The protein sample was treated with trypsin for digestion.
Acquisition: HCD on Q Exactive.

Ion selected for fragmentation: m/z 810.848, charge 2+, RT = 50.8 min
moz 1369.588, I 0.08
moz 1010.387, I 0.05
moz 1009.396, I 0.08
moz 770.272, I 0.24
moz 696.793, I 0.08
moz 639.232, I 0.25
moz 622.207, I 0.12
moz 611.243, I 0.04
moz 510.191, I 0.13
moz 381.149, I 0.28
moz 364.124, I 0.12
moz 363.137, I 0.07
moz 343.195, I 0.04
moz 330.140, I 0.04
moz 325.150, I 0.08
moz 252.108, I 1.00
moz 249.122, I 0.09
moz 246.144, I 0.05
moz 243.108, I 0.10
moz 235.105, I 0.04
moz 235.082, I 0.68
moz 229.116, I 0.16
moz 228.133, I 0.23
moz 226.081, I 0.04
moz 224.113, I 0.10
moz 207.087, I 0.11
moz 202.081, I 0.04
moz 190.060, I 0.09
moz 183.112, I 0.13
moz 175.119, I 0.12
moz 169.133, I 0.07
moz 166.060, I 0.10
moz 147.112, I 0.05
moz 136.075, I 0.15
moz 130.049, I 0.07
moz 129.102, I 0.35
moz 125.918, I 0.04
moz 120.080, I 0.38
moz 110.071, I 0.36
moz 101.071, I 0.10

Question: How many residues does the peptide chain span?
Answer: Its length is 13 residues.

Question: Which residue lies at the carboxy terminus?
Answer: Valine (V)

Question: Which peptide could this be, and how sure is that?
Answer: NHEEEMKEFSNQV
Confidence in the match: very high
Close rivals: none found

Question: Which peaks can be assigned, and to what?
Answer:
y2: 246.144
y11: 1369.588
b2: 252.108
b3: 381.149
b4: 510.191
b5: 639.232
b6: 770.272
y2-H2O: 228.133
y2-NH3: 229.116
b2-NH3: 235.082
b3-H2O: 363.137
b3-NH3: 364.124
b5-NH3: 622.207
b8-H2O: 1009.396
b8-NH3: 1010.387
a2: 224.113
int(SN): 202.081
int(FS): 235.105
int(NQ): 243.108
int(SNQ): 330.140
immonium Q: 101.071
immonium H: 110.071
immonium F: 120.080

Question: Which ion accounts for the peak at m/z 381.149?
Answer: m/z 381.149 is b3: the first 3 residues (NHE), charge 1+.